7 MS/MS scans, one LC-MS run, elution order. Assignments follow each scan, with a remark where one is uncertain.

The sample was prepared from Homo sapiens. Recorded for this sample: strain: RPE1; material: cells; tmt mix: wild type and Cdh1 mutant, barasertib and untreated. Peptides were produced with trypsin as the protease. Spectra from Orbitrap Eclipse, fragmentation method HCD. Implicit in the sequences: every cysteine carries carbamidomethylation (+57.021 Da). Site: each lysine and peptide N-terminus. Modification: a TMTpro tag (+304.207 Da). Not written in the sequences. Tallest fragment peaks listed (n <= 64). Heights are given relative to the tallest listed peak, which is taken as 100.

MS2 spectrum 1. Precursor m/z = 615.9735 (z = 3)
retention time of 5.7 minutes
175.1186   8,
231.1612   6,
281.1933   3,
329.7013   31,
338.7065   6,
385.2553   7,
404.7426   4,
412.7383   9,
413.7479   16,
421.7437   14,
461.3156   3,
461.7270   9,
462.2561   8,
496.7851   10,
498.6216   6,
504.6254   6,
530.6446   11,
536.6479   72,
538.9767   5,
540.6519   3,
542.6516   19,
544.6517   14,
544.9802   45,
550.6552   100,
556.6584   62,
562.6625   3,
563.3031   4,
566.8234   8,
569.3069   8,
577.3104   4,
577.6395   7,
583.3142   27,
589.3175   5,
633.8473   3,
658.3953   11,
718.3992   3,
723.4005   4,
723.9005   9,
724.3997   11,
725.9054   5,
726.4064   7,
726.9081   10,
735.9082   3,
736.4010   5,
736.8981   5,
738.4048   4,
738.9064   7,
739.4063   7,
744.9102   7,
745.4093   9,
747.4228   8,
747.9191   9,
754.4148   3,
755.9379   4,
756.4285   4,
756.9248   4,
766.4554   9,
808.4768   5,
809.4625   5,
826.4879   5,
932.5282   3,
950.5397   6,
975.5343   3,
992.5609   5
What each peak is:
m/z 329.70: b3-H3PO4^2
m/z 583.31: prec-H3PO4^3
m/z 413.75: y7^2
m/z 658.40: b3-H3PO4
m/z 496.79: y9-H3PO4^2
m/z 461.73: b5-H3PO4^2
m/z 175.12: y1
m/z 385.26: y3
m/z 231.16: b1^2
m/z 992.56: y9-H3PO4
m/z 809.46: y7-NH3
m/z 808.48: y7-H2O
m/z 826.49: y7
m/z 404.74: y7-H2O^2
m/z 461.32: b1
Candidate sequences:
* RQS(+79.97)PS(+79.97)PSTRPIR, 90%
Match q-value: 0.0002 | Taxon: Homo sapiens

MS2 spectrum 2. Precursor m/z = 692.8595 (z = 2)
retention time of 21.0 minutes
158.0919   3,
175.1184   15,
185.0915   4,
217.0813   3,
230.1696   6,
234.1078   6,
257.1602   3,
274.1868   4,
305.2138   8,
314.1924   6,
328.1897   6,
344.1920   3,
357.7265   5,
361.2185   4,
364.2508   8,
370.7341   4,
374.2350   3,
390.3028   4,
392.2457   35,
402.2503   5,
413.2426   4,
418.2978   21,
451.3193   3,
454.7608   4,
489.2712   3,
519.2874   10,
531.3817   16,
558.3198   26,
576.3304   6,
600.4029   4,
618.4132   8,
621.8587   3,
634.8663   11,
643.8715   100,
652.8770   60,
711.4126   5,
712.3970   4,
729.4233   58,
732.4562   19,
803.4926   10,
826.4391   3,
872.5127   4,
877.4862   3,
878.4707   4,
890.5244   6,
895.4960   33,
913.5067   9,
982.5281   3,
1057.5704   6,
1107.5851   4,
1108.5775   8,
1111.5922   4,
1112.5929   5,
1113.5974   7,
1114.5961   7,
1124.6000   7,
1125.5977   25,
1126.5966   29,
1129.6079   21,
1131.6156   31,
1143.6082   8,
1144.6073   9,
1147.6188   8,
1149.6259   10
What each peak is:
m/z 643.87: prec-H3PO4^2
m/z 729.42: y7
m/z 392.25: b1
m/z 895.50: y9-H3PO4
m/z 558.32: b3-H3PO4
m/z 175.12: y1
m/z 519.29: y5
m/z 364.25: a1
m/z 305.21: whole tag
m/z 711.41: y7-H2O
m/z 712.40: y7-NH3
m/z 274.19: y2
m/z 361.22: y3
m/z 158.09: y1-NH3
m/z 257.16: y2-NH3
m/z 344.19: y3-NH3
Candidate sequences:
* SPS(+79.97)PLGTSVR, 98%
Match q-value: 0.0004 | Taxon: Homo sapiens

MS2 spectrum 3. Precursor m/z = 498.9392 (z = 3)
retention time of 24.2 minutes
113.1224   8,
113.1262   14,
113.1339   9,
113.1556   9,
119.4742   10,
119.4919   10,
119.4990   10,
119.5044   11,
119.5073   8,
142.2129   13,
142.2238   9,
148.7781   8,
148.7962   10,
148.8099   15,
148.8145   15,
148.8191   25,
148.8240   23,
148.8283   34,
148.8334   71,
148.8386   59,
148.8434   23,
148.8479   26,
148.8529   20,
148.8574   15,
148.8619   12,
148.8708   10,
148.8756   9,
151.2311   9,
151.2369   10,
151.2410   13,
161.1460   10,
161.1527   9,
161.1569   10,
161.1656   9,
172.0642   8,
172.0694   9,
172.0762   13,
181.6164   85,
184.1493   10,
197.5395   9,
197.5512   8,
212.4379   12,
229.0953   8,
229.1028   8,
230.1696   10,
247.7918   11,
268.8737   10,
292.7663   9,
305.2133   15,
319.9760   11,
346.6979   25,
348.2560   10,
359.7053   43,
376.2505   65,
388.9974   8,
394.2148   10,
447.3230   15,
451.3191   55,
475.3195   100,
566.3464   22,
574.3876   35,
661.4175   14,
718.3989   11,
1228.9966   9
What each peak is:
m/z 475.32: b2
m/z 376.25: b1
m/z 451.32: y1
m/z 574.39: b3
m/z 566.35: y2
m/z 305.21: whole tag
m/z 447.32: a2
m/z 661.42: b4
m/z 348.26: a1
Candidate sequences:
* AVVSTS(+79.97)DK, 55%
* AVVST(+79.97)SDK, 40%
Taxon: Homo sapiens

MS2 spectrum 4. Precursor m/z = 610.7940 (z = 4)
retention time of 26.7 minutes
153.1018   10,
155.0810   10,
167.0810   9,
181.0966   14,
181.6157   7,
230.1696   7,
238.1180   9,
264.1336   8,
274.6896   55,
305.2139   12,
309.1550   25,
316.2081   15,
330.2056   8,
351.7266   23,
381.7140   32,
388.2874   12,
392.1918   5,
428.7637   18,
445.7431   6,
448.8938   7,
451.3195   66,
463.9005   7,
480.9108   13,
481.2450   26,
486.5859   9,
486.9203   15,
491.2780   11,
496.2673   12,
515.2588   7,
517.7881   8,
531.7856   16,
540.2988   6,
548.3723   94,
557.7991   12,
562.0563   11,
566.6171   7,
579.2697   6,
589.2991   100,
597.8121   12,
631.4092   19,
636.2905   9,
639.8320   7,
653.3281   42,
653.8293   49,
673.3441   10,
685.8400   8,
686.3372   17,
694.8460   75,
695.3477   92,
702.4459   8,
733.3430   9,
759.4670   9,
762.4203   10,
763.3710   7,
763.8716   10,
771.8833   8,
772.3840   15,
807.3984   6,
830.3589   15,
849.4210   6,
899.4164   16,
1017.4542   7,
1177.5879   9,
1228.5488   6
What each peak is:
m/z 589.30: b7^2
m/z 548.37: y2
m/z 695.35: b9-H3PO4^2 13C
m/z 694.85: b9-H3PO4^2
m/z 451.32: y1
m/z 274.69: y2^2
m/z 653.83: b8^2 13C
m/z 653.33: b8^2
m/z 381.71: b3^2
m/z 351.73: y4-H3PO4^2
m/z 631.41: y3-H3PO4
m/z 428.76: y6-H3PO4^2
m/z 531.79: b6^2
m/z 316.21: y3-H3PO4^2
m/z 772.38: b11-H3PO4^2 13C
m/z 305.21: whole tag
m/z 496.27: b5^2
m/z 155.08: internal PG
m/z 762.42: b3
m/z 1177.59: b7
m/z 759.47: y5-H3PO4
m/z 702.45: y4-H3PO4
m/z 771.88: b11-H3PO4^2
m/z 807.40: b12-H3PO4^2
m/z 445.74: b4^2
Candidate sequences:
* RWDQTADQT(+79.97)PGAT(+79.97)PK, 99%
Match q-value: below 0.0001 | Taxon: Homo sapiens

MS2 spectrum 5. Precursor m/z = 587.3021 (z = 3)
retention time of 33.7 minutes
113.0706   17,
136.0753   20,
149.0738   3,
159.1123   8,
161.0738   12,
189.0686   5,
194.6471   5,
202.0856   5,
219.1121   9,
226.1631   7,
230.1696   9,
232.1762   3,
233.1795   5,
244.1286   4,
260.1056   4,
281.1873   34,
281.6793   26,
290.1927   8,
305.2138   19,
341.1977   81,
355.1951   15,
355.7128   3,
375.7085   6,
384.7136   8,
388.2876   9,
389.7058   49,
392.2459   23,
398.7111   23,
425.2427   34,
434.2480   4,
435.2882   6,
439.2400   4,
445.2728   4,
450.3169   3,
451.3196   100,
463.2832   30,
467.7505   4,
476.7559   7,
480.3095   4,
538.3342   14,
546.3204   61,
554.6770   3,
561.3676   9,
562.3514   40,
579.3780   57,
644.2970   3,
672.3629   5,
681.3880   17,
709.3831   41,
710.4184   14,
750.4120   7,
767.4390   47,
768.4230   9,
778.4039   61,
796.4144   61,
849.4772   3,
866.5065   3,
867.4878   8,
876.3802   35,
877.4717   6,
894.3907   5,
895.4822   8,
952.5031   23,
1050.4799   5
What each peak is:
m/z 451.32: y1
m/z 796.41: b5-H3PO4
m/z 546.32: b3-H3PO4
m/z 579.38: y2
m/z 767.44: y4
m/z 709.38: b4-H3PO4
m/z 562.35: y2-NH3
m/z 876.38: b5-H2O
m/z 425.24: y5-NH3^2
m/z 463.28: b2
m/z 281.68: y2-NH3^2
m/z 952.50: b7-H3PO4
m/z 392.25: b1
m/z 136.08: imm(Y)
m/z 305.21: whole tag
m/z 710.42: y3
m/z 161.07: internal GM-CO
m/z 561.37: y2-H2O
m/z 895.48: b6-H3PO4
m/z 290.19: y2^2
m/z 226.16: y1^2
m/z 750.41: y4-NH3
m/z 435.29: a2
m/z 375.71: y4-NH3^2
m/z 189.07: internal GM
m/z 894.39: b5
m/z 1050.48: b7
m/z 244.13: internal SVG
m/z 445.27: b2-H2O
m/z 260.11: internal MQ
m/z 849.48: y5-NH3
m/z 866.51: y5
m/z 355.71: y3^2
m/z 644.30: b3
Candidate sequences:
* SAT(+79.97)YSVGMQK, 99%
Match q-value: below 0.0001

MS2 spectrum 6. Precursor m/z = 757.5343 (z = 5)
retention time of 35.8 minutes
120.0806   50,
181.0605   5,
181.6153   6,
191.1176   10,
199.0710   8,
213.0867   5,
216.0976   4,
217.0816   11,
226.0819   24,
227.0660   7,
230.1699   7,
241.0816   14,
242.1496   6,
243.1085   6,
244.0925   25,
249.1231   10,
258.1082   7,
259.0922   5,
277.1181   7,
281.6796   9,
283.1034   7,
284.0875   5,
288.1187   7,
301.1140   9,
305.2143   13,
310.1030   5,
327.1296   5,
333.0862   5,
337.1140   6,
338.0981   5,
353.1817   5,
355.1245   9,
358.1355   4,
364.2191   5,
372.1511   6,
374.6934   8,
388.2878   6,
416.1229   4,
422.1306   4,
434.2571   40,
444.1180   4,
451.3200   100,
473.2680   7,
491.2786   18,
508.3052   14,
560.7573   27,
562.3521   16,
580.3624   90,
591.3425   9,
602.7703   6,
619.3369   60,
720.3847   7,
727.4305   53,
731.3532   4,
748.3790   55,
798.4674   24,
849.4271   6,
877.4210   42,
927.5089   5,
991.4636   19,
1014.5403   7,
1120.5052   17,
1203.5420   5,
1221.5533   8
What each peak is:
m/z 451.32: y1
m/z 580.36: y2
m/z 619.34: b3
m/z 748.38: b4
m/z 727.43: y3
m/z 120.08: imm(F)
m/z 877.42: b5
m/z 434.26: b1
m/z 244.09: internal EN
m/z 798.47: y4
m/z 226.08: internal EN-H2O
m/z 991.46: b6
m/z 491.28: b2
m/z 1120.51: b7
m/z 562.35: y2-H2O
m/z 241.08: internal EE-H2O
m/z 305.21: whole tag
m/z 217.08: internal SE
m/z 249.12: internal FE-CO
m/z 591.34: a3
m/z 301.11: internal GNE
m/z 281.68: y2-H2O^2
m/z 199.07: internal SE-H2O
m/z 1221.55: b8
m/z 283.10: internal GNE-H2O
m/z 720.38: a4
m/z 1014.54: y6
m/z 473.27: b2-H2O
m/z 277.12: internal FE
m/z 288.12: internal SEA
m/z 258.11: internal QE
m/z 242.15: internal LQ
m/z 849.43: a5
m/z 372.15: internal ENQ
m/z 243.11: internal NQ
m/z 1203.54: b8-H2O
m/z 364.22: y3^2
m/z 259.09: internal EE
m/z 333.09: internal DGC
m/z 927.51: y5
m/z 358.14: internal NEN
m/z 731.35: b4-NH3
m/z 216.10: internal EN-CO
Candidate sequences:
* EGQEENETCSGGNENQELQDGCSEAFEK, 99%
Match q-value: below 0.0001 | Taxon: Homo sapiens

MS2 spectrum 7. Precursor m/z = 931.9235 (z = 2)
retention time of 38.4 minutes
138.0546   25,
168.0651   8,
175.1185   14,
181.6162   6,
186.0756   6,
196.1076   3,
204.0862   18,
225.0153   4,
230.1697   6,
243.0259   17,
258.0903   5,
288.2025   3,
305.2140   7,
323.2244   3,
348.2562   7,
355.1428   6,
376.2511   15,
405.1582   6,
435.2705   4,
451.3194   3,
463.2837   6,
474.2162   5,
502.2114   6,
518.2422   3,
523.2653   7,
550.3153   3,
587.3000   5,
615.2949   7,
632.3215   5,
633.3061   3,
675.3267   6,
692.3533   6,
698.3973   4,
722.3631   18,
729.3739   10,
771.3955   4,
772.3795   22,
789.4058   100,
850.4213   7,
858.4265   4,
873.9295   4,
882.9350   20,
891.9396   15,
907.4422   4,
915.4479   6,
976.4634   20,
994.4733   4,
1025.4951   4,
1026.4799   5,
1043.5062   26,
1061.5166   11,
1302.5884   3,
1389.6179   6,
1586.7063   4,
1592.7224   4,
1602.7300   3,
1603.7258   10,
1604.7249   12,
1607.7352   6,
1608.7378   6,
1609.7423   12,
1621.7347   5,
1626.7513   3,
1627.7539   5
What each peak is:
m/z 789.41: y6
m/z 1043.51: y9-H3PO4
m/z 772.38: y6-NH3
m/z 882.94: prec-H3PO4^2
m/z 976.46: b8-H3PO4
m/z 722.36: b5
m/z 376.25: b1
m/z 175.12: y1
m/z 305.21: whole tag
m/z 348.26: a1
m/z 850.42: b6
m/z 615.29: internal PPCFL
m/z 1389.62: y13-H3PO4
m/z 692.35: y5
m/z 463.28: b2
m/z 915.45: y8-H3PO4
m/z 405.16: internal PCF
m/z 502.21: internal PPCF
m/z 355.14: internal PPC
m/z 675.33: y5-NH3
m/z 258.09: internal PC
m/z 907.44: b7
m/z 858.43: y7-H3PO4
m/z 435.27: y3
m/z 550.32: b3
m/z 288.20: y2
m/z 1302.59: y12-H3PO4
m/z 518.24: internal PCFL
Candidate sequences:
* ASSGDQGS(+79.97)PPCFLR, 99%
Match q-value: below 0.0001 | Taxon: Homo sapiens